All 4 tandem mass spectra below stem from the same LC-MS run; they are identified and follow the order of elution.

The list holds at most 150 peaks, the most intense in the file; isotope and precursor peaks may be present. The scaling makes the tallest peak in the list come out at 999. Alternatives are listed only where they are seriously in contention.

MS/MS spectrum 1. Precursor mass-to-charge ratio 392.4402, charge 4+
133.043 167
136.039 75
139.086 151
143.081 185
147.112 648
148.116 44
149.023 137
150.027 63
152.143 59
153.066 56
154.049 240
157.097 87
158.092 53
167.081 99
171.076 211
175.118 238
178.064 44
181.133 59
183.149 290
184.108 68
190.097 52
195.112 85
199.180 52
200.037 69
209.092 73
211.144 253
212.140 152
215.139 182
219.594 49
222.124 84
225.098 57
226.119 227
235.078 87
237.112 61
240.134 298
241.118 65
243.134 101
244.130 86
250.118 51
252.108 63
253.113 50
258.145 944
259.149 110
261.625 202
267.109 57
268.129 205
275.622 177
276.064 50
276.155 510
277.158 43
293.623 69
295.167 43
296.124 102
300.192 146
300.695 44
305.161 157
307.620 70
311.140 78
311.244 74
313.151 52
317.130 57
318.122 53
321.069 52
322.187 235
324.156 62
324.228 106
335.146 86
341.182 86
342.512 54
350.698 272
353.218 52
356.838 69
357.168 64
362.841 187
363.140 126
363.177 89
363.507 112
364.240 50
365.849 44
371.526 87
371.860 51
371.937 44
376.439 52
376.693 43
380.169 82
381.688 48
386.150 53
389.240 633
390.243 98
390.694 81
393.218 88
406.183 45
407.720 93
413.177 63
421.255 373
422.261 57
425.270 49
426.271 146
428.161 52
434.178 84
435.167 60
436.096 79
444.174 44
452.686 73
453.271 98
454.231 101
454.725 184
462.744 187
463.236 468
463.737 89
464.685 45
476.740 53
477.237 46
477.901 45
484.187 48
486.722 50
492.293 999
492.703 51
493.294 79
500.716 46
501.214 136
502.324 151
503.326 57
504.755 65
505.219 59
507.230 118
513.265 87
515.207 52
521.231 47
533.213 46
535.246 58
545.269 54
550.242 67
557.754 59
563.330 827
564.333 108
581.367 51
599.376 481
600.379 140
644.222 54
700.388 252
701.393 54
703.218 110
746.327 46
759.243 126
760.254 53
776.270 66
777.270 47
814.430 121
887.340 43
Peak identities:
147.11: y(1) +K
276.16: y(2) +E
389.24: y(3) +L
502.32: y(4) +L
599.38: y(5) +P
300.19: y(5)++
364.24: y(6)++ +K
533.21: b(8)++
258.15: y(2)-H2O
581.37: y(5)-H2O
212.14: b(2)-CH4SO
341.18: b(3)-CH4SO
501.21: b(4)-CH4SO
776.27: b(6)-CH4SO
376.44: precursor-CH4SO++++
324.23: PLL internal
436.10: C[+57.0215]C[+57.0215]D internal
453.27: PLLE internal
133.04: imm. C(cam)
148.12: y(1) M+1
259.15: y(2)-H2O M+1
277.16: y(2) M+1
300.70: y(5)++ M+1
376.69: precursor-CH4SO++++ M+1
390.24: y(3) M+1
503.33: y(4) M+1
600.38: y(5) M+1
777.27: b(6)-CH4SO M+1
Interpretation: M[+15.9949]KEC[+57.0215]C[+57.0215]DKPLLEK (confidence 0.90)
Formula: C64H111N17O22S3
Cleavages seen: 6 of 11
Residues whose order the peaks leave open: M1-D6
Another precursor seems to contribute: SM[+15.9949]QNHAAVFR, 3+, precursor 392.86. Ions: y(1) 175.12, y(2) 322.19, y(3) 421.26, y(4) 492.29, y(5) 563.33, y(6) 700.39, y(7) 814.43

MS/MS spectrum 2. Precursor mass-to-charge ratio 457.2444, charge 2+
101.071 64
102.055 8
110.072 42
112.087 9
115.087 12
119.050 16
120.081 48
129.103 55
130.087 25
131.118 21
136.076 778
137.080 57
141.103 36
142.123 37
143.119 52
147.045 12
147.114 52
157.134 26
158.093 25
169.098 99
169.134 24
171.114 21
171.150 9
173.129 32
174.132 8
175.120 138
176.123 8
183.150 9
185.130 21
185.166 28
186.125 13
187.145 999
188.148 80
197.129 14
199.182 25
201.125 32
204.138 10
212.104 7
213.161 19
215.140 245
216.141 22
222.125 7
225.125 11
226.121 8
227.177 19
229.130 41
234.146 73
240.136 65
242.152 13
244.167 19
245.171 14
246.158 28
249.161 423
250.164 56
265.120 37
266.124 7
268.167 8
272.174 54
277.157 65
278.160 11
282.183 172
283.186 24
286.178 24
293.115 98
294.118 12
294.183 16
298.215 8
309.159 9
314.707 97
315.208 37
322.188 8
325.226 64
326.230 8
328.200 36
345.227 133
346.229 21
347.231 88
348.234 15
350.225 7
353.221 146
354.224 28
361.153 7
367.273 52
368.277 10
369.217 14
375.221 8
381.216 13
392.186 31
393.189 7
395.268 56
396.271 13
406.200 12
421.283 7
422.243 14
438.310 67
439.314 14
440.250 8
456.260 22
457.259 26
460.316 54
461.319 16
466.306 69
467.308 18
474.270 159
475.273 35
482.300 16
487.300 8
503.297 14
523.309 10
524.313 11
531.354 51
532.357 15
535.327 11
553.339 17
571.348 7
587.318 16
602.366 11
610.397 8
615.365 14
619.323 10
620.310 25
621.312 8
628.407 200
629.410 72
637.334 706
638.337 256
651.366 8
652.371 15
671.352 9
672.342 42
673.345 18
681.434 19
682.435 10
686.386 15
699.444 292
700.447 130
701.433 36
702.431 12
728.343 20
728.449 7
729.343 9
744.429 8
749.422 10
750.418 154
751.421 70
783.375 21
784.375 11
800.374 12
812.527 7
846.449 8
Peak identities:
175.12: y(1) +R
246.16: y(2) +A
345.23: y(3) +V
474.27: y(4) +E
637.33: y(5) +Y
750.42: y(6) +L
277.16: b(2) +YL
158.09: y(1)-NH3
229.13: y(2)-NH3
328.20: y(3)-NH3
456.26: y(4)-H2O
619.32: y(5)-H2O
620.31: y(5)-NH3
249.16: a(2)
392.19: YEV internal
406.20: LYE internal
102.06: imm. E
112.09: imm. R-NH3
136.08: imm. Y
137.08: imm. Y M+1
176.12: y(1) M+1
250.16: a(2) M+1
278.16: b(2) M+1
346.23: y(3) M+1
393.19: YEV internal M+1
475.27: y(4) M+1
621.31: y(5)-NH3 M+1
638.34: y(5) M+1
751.42: y(6) M+1
Interpretation: YLYEVAR (confidence 0.99)
Formula: C43H64N10O12
Cleavages seen: 6 of 6
Residues whose order the peaks leave open: none
Another precursor seems to contribute: TIAPALISK, 2+, precursor 457.29. Ions: y(1) 147.11, b(2) 215.14, y(2) 234.15, b(3) 286.18, y(3) 347.23, y(4) 460.32, y(5) 531.35, y(6) 628.41, y(7) 699.44, y(8) 812.53

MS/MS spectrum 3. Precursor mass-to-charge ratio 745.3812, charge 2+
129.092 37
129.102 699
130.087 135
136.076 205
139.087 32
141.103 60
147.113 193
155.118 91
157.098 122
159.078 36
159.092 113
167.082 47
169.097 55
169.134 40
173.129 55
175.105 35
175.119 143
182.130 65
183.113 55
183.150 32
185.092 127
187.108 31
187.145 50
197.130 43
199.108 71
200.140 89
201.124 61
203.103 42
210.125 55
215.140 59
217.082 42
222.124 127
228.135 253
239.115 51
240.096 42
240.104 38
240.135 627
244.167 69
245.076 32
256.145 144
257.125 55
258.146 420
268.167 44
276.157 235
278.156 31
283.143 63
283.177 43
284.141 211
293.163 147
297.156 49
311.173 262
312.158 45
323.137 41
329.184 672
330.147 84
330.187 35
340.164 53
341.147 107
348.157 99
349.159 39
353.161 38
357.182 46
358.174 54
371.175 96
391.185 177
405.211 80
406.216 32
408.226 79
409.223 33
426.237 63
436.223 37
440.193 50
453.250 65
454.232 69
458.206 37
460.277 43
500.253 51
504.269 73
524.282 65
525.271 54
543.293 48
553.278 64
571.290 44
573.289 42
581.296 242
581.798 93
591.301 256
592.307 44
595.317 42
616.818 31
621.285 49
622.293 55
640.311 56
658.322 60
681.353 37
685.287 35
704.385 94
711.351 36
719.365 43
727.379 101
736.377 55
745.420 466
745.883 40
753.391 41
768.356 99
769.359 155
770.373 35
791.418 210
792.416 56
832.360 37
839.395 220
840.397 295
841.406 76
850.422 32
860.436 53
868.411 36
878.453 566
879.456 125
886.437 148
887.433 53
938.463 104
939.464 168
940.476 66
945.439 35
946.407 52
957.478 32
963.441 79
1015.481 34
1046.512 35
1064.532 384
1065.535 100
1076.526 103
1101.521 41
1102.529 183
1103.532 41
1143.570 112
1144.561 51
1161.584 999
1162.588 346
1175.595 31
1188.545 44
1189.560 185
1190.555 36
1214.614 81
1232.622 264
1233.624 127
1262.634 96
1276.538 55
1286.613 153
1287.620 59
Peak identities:
147.11: y(1) +K
276.16: y(2) +E
391.19: y(3) +D
504.27: y(4) +I
591.30: y(5) +S
704.39: y(6) +L
791.42: y(7) +S
878.45: y(8) +S
1064.53: y(9) +W
1161.58: y(10) +P
581.30: y(10)++
1232.62: y(11) +A
616.82: y(11)++
258.15: b(2) +EK
329.18: b(3) +A
426.24: b(4) +P
1214.61: b(11)
129.10: y(1)-H2O
130.09: y(1)-NH3
573.29: y(5)-H2O
860.44: y(8)-H2O
1046.51: y(9)-H2O
1143.57: y(10)-H2O
240.14: b(2)-H2O
311.17: b(3)-H2O
312.16: b(3)-NH3
408.23: b(4)-H2O
769.36: b(7)-NH3
736.38: precursor-H2O++
141.10: AP-CO internal
169.10: AP internal
173.13: SL-CO internal
183.11: SL-H2O internal
200.14: KA internal
201.12: SL internal
217.08: DE-CO internal
245.08: DE internal
256.15: PW-CO internal
284.14: PW internal
353.16: PWS-H2O internal
371.18: PWS internal
458.21: PWSS internal
571.29: PWSSL internal
658.32: PWSSLS internal
159.09: imm. W
330.19: b(3) M+1
581.80: y(10)++ M+1
592.31: y(5) M+1
792.42: y(7) M+1
879.46: y(8) M+1
1065.54: y(9) M+1
1162.59: y(10) M+1
1233.62: y(11) M+1
Interpretation: EKAPWSSLSIDEK (confidence 0.99)
Formula: C66H104N16O23
Cleavages seen: 11 of 12
Residues whose order the peaks leave open: E1-K2

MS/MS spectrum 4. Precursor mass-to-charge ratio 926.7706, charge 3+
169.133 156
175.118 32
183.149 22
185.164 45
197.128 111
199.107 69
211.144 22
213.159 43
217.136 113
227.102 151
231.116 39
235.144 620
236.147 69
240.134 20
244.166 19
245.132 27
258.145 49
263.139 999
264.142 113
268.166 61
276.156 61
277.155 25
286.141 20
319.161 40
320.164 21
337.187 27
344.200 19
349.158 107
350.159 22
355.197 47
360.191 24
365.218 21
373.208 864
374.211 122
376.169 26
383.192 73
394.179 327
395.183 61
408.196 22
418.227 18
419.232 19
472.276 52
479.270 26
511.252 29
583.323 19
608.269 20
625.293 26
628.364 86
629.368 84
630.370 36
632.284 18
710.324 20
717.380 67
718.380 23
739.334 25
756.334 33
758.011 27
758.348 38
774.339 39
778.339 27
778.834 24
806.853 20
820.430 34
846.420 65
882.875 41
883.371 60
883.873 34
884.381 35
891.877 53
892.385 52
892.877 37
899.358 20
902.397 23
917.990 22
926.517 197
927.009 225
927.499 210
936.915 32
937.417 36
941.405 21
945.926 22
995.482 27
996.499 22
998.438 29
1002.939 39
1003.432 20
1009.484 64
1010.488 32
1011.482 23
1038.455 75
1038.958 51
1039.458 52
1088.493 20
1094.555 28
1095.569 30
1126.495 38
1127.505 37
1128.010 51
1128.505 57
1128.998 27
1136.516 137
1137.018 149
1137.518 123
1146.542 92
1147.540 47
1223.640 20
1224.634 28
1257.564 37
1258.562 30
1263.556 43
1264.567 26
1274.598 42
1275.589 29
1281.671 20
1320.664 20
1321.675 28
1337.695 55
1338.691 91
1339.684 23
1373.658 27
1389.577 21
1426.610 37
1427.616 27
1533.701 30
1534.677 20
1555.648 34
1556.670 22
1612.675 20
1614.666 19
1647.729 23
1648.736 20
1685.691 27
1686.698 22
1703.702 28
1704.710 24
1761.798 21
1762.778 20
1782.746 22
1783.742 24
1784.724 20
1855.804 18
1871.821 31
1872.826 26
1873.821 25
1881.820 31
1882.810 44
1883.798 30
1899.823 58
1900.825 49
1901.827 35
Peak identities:
276.16: y(2) +EK
373.21: y(3) +P
472.28: y(4) +V
717.38: y(7) +GST
846.42: y(8) +E
1009.48: y(9) +Y
1146.54: y(10) +H
1274.60: y(11) +Q
1373.66: y(12) +V
1533.70: y(13) +C[+57.0215]
1647.73: y(14) +N
1761.80: y(15) +N
1002.94: y(17)++ +DQ
1038.46: y(18)++ +A
1136.52: y(20)++ +PV
263.14: b(2) +YV
394.18: b(3) +M
258.15: y(2)-H2O
355.20: y(3)-H2O
1257.56: y(11)-NH3
1871.82: y(16)-H2O
936.92: y(16)-NH3++
245.13: b(2)-H2O
376.17: b(3)-H2O
235.14: a(2)
169.13: PV-CO internal
183.15: LP-CO internal
197.13: PV internal
199.11: PE-CO internal
211.14: LP internal
227.10: PE internal
231.12: VM internal
268.17: PVA internal
286.14: VAD internal
344.20: VML internal
383.19: PVAD internal
511.25: PVADQ internal
625.29: PVADQN internal
236.15: a(2) M+1
264.14: b(2) M+1
374.21: y(3) M+1
395.18: b(3) M+1
718.38: y(7) M+1
937.42: y(16)-NH3++ M+1
1003.43: y(17)++ M+1
1010.49: y(9) M+1
1038.96: y(18)++ M+1
1039.46: y(18)++ M+2
1137.02: y(20)++ M+1
1137.52: y(20)++ M+2
1147.54: y(10) M+1
1258.56: y(11)-NH3 M+1
1648.74: y(14) M+1
1872.83: y(16)-H2O M+1
1873.82: y(16)-H2O M+2
Interpretation: YVMLPVADQNNC[+57.0215]VQHYEGSTVPEK (confidence 0.99)
Formula: C120H184N32O40S2
Cleavages seen: 17 of 23
Residues whose order the peaks leave open: Y1-V2, P5-V6, D8-Q9, G18-T20, E23-K24

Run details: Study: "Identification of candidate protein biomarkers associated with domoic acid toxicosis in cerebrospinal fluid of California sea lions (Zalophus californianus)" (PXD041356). Source organism: Zalophus californianus. Sample details: material: cerebrospinal fluid; setting: stranded animals in rehabilitation, collected post-mortem. Digestion was done with trypsin. The instrument was Orbitrap Fusion Lumos.